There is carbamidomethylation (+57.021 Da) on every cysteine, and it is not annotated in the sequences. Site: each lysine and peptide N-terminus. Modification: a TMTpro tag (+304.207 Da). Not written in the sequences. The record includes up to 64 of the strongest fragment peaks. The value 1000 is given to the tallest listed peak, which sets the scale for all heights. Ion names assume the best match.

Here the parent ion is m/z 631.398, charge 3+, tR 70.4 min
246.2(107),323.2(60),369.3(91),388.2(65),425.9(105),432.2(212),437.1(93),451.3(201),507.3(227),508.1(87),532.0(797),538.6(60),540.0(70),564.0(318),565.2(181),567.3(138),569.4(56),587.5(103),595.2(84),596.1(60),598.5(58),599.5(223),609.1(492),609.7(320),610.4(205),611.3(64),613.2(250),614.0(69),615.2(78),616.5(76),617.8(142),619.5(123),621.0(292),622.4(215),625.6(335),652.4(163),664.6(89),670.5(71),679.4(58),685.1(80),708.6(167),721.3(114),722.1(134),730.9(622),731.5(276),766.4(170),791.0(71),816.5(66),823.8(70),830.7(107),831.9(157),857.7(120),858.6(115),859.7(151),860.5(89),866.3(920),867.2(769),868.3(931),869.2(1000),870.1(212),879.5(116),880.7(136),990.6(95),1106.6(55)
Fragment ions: 369.3 (b1++), 425.9 (b2++), 451.3 (y1), 507.3 (b3++), 564.0 (b4++), 569.4 (y7-H2O++), 621.0 (b5++), 625.6 (parent-H2O+++), 652.4 (y3), 664.6 (b6++), 721.3 (b7++), 766.4 (y4), 879.5 (y5)
Best hit: KLYLNSNK
Confidence: 0.99
Explained intensity: 17%
Cleavages seen: 7 of 7
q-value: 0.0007
Source protein: Protein flightless-1 homolog (Flii, Q5RKI5)
Location: 296-303
Measured neutral mass: 1891.172 Da
Residues whose order the peaks leave open: none

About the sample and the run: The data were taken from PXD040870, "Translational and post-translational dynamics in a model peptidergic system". Derived from Rattus norvegicus. Recorded for this sample: strain: Sprague Dawley; material: supraoptic nucleus (neuronal cell bodies); group: treatments mixed within TMT plex: control and 48 h water deprivation; fraction: 12. enzyme=trypsin. Instrument used: Orbitrap Fusion Lumos. Fragmentation used: CID. Fragment m/z values are accurate only to about 0.5.